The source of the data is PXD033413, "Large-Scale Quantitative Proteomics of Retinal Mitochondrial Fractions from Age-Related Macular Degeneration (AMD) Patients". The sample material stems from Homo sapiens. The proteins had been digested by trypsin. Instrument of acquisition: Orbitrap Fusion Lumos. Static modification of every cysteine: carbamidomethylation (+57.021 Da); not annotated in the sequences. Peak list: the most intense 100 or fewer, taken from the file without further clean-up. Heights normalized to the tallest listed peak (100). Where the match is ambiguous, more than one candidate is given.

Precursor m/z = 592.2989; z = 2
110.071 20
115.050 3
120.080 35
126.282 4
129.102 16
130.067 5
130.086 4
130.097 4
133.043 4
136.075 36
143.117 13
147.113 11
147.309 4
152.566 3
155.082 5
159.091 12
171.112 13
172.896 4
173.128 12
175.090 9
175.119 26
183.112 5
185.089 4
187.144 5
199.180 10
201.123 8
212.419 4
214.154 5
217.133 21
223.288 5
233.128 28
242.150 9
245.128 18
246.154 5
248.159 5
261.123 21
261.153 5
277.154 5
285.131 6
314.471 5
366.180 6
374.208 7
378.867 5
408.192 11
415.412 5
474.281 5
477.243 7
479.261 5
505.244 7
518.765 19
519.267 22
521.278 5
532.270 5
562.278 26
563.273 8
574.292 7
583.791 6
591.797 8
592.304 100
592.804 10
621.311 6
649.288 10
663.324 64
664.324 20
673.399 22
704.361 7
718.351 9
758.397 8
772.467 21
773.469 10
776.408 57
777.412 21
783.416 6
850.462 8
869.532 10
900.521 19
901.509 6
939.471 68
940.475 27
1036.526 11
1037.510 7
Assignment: FPYLTGQMAR, very strong
Calculated mass: 1182.5856 Da | Error: -2.0 ppm | Share of listed intensity explained: 61% | Bond coverage: 7 of 9 | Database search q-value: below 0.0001
What each peak is: 120.080 (imm(F)) | 136.075 (imm(Y)) | 175.119 (y1) | 217.133 (a2) | 233.128 (PY-CO internal) | 245.128 (b2) | 246.154 (y2) | 261.123 (PY internal) | 277.154 (YL internal) | 374.208 (PYL internal) | 408.192 (b3) | 518.765 (y9(2+)) | 519.267 (y9(2+)+i) | 521.278 (b4) | 562.278 (y5) | 583.791 (p-NH3(2+)) | 592.304 (p(2+)) | 592.804 (p(2+)+i) | 663.324 (y6) | 664.324 (y6+i) | 758.397 (y7-H2O) | 776.408 (y7) | 777.412 (y7+i) | 939.471 (y8) | 940.475 (y8+i) | 1036.526 (y9)